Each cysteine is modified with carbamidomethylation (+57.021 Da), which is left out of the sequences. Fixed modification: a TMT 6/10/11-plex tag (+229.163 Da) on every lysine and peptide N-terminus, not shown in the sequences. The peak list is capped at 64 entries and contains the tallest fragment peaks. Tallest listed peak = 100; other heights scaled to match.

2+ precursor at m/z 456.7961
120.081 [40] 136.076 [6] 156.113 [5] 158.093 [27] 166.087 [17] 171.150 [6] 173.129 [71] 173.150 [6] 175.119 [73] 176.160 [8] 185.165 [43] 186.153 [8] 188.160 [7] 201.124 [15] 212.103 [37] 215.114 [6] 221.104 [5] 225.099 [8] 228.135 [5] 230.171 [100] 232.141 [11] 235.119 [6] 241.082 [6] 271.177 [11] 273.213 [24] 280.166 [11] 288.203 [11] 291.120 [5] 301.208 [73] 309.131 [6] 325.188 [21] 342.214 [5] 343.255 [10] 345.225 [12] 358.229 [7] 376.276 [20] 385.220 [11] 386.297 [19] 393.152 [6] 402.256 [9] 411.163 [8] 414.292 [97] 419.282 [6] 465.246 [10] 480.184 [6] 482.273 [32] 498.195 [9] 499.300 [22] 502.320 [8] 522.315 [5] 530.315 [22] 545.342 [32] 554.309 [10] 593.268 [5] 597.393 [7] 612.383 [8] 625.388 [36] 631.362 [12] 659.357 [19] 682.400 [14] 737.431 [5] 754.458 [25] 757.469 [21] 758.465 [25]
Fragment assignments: 158.093 = y(1)-NH3; 175.119 = y(1); 212.103 = int GPG; 230.171 = cleaved tag; 271.177 = y(2)-NH3; 273.213 = a(1); 288.203 = y(2); 301.208 = b(1); 325.188 = int LGPG; 345.225 = y(3); 386.297 = a(2); 414.292 = b(2); 482.273 = y(5)-NH3; 499.300 = y(5); 597.393 = a(5); 612.383 = y(6); 625.388 = b(5)
Likeliest peptide: ALGPGLR, fairly high, 90%
Formula: C38[13C]4H74N11[15N]O10 | Mass error: +2.3 ppm | Share of listed intensity explained: 50% | Protein's organism: Mus musculus | Residues the ladder does not order: G3-P4

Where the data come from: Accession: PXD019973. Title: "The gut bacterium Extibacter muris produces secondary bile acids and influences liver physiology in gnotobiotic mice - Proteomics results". The sample originates from Mus musculus. Sample conditions: material: liver. The proteins had been digested by trypsin. Instrument of acquisition: Q Exactive HF.